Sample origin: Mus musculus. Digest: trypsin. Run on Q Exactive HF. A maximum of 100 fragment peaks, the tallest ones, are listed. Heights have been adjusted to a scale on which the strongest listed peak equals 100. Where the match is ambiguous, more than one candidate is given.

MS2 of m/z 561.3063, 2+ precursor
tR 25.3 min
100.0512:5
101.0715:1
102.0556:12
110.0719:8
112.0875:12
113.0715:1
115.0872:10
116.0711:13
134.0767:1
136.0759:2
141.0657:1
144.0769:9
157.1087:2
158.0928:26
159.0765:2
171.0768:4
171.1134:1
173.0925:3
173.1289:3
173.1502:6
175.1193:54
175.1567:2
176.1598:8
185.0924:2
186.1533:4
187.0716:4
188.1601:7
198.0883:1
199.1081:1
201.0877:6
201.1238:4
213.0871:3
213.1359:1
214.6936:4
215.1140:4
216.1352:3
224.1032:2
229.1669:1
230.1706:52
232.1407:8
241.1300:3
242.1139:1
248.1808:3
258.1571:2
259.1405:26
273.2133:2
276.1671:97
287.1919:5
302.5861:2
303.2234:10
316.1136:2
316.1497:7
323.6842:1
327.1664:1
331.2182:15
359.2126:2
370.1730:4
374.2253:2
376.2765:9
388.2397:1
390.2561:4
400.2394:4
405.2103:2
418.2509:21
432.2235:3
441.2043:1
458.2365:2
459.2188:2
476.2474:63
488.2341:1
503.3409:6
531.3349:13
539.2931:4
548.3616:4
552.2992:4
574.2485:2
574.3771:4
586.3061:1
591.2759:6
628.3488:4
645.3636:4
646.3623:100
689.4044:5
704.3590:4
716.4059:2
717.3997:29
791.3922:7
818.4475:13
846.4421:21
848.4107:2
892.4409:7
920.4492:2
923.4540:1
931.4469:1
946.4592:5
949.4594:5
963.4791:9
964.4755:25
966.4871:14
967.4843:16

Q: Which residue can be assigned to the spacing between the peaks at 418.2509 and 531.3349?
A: A residue mass of 113.0841, that of leucine or isoleucine (L/I), matches the observed gap of 113.0840.

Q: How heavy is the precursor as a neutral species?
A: From (m/z − 1.00728) × 2 we get 1120.598 Da.

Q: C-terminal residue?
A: The residue is arginine (R).

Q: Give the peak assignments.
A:
y1 +R	175.1193
y2 +T	276.1671
y3 +E	405.2103
y4 +A	476.2474
y5 +D	591.2759
y6 +L	704.3590
y7 +S	791.3922
b1 +[+229.1629]-T	331.2182
b2 +S	418.2509
b3 +L	531.3349
b4 +D	646.3623
b5 +A	717.3997
b6 +E	846.4421
y1-H2O	157.1087
y1-NH3	158.0928
y2-H2O	258.1571
y2-NH3	259.1405
y4-H2O	458.2365
y4-NH3	459.2188
y5-NH3	574.2485
b2-H2O	400.2394
b4-H2O	628.3488
a1	303.2234
a2	390.2561
a3	503.3409
a5	689.4044
a6	818.4475
precursor-H2O(2+)	552.2992
int DA-CO	159.0765
int AE-CO	173.0925
int SL-CO	173.1289
int DA	187.0716
int AE	201.0877
int SL	201.1238
int DAE	316.1136
int SLD	316.1497
imm E	102.0556
imm R-NH3	112.0875
tag ion	230.1706

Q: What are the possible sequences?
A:
* [+229.1629]-TSLDAETR, 99%

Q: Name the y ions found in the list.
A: y1, y2, y3, y4, y5, y6 and y7.